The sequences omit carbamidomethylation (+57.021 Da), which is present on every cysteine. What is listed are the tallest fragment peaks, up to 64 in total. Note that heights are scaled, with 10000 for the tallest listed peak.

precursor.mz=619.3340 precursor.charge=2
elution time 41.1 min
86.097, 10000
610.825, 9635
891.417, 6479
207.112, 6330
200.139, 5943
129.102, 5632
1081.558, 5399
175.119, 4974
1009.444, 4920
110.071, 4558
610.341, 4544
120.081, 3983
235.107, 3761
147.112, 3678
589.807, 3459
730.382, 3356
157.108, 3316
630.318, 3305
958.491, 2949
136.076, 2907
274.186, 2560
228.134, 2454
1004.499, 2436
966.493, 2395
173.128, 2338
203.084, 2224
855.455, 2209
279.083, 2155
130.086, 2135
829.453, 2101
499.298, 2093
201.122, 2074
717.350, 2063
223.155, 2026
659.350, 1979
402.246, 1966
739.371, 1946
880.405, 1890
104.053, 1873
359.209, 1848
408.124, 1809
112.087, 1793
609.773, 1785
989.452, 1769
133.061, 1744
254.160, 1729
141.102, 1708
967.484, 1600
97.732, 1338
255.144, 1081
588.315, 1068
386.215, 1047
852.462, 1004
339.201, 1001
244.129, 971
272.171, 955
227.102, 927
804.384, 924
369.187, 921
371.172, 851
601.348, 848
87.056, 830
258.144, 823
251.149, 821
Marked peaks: 86.097: Imm-L/I, 112.087: Imm-R-NH3, 157.108: y1-H2O, 175.119: y1, 228.134: internal IGG, 254.160: b2, 255.144: y2-NH3, 272.171: y2, 369.187: y4-NH3, 386.215: y4, 499.298: y5, 610.341: b6, 610.825: p-NH3²⁺, 739.371: b7, 852.462: b8, 855.455: y9, 966.493: b10, 967.484: y10-NH3, 1081.558: y11
Top hit: RPEIGGELGGPR
Conf.: high, 99%
PTMs: none
Calculated mass: 1236.6575 Da
Intensity explained: 35%
Backbone bonds with an ion: 8 of 11
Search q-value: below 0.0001
Protein: Sodium/calcium exchanger 1 (Slc8a1, P70414)
Location: 927-938
Taxon: Mus musculus

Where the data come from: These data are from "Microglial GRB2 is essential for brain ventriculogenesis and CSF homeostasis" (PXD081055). The sample comes from Mus musculus. Sample details: material: whole brain; genotype: microglia-specific Grb2 knockout (Cx3cr1-Cre Grb2 fl/fl); health: hydrocephalus. Protease used: trypsin. Instrument: Q Exactive Plus, HCD.